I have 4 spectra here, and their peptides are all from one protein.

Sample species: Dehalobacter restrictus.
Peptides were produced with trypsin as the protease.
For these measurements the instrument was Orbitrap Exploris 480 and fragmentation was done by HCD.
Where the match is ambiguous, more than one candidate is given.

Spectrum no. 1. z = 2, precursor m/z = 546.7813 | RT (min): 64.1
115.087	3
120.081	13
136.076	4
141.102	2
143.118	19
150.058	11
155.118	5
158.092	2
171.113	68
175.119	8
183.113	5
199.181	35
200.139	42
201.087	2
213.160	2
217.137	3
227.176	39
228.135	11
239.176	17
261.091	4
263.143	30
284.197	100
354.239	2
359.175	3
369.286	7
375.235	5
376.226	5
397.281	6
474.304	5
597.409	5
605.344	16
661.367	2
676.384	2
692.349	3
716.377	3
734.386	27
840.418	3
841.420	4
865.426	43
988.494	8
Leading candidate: NLMEMVSLR
Confidence: 0.99
Assigned peaks:
* 175.119 = y1
* 375.235 = y3
* 474.304 = y4
* 605.344 = y5
* 734.386 = y6
* 865.426 = y7
* 228.135 = b2
* 359.175 = b3
* 158.092 = y1-NH3
* 716.377 = y6-H2O
* 200.139 = a2

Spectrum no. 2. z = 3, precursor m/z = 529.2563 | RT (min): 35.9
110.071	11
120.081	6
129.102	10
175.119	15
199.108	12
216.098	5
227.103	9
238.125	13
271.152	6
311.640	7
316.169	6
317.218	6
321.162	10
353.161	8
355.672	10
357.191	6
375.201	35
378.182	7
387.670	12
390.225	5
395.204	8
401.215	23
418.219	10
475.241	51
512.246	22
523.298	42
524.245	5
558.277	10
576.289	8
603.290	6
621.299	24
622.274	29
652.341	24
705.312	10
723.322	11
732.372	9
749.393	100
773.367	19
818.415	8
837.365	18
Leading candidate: RNFGM(+15.99)TNPEGYRK
Confidence: 0.99
Assigned peaks:
* 523.298 = y4
* 652.341 = y5
* 749.393 = y6
* 375.201 = y6++
* 271.152 = b2
* 418.219 = b3
* 475.241 = b4
* 238.125 = b4++
* 622.274 = b5
* 311.640 = b5++
* 723.322 = b6
* 837.365 = b7
* 129.102 = y1-H2O
* 732.372 = y6-NH3
* 558.277 = b5-CH4SO
* 705.312 = b6-H2O
* 353.161 = b6-H2O++
* 773.367 = b7-CH4SO
* 390.225 = a3
* 199.108 = int PE-CO
* 216.098 = int TN
* 227.103 = int PE
* 603.290 = int PEGYR
* 120.081 = F immonium

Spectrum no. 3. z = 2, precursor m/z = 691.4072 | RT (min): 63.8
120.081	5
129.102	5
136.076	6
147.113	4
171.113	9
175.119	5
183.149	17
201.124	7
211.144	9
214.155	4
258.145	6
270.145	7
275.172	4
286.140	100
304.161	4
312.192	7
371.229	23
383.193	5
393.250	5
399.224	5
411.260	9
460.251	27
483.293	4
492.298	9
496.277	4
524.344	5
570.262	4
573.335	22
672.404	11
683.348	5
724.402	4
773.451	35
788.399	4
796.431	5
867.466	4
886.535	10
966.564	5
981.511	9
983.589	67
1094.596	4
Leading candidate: LGDLPITVIGQQK
Confidence: 0.99
Assigned peaks:
* 147.113 = y1
* 275.172 = y2
* 460.251 = y4
* 573.335 = y5
* 672.404 = y6
* 773.451 = y7
* 886.535 = y8
* 983.589 = y9
* 492.298 = y9++
* 171.113 = b2
* 286.140 = b3
* 399.224 = b4
* 496.277 = b5
* 129.102 = y1-H2O
* 966.564 = y9-NH3
* 483.293 = y9-H2O++
* 258.145 = a3
* 371.229 = a4
* 183.149 = int LP-CO
* 201.124 = int TV
* 211.144 = int LP
* 312.192 = int PIT
* 383.193 = int GDLP
* 411.260 = int PITV
* 524.344 = int PITVI

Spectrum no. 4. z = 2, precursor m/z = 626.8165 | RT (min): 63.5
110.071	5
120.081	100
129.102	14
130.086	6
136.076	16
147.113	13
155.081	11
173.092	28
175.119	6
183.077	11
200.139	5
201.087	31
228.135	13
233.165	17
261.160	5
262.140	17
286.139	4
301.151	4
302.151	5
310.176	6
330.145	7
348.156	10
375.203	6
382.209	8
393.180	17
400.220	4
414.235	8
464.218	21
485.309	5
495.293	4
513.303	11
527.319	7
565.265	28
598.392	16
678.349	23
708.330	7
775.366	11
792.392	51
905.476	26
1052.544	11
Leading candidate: EAFLNLTAMDK
Confidence: 0.99
Assigned peaks:
* 147.113 = y1
* 262.140 = y2
* 393.180 = y3
* 464.218 = y4
* 565.265 = y5
* 678.349 = y6
* 792.392 = y7
* 905.476 = y8
* 1052.544 = y9
* 201.087 = b2
* 348.156 = b3
* 129.102 = y1-H2O
* 130.086 = y1-NH3
* 775.366 = y7-NH3
* 183.077 = b2-H2O
* 330.145 = b3-H2O
* 173.092 = a2
* 200.139 = int LN-CO
* 228.135 = int LN
* 233.165 = int FL-CO
* 261.160 = int FL
* 375.203 = int FLN
* 400.220 = int NLTA
* 120.081 = F immonium

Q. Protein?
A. Acetyl-coenzyme A carboxylase carboxyl transferase subunit alpha (accA, A0A857DM99).

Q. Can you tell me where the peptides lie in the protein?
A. EAFLNLTAMDK (46-56), LGDLPITVIGQQK (101-113), RNFGMTNPEGYRK (123-135), NLMEMVSLR (177-185).

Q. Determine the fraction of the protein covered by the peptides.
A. 46 of its 314 residues (15%).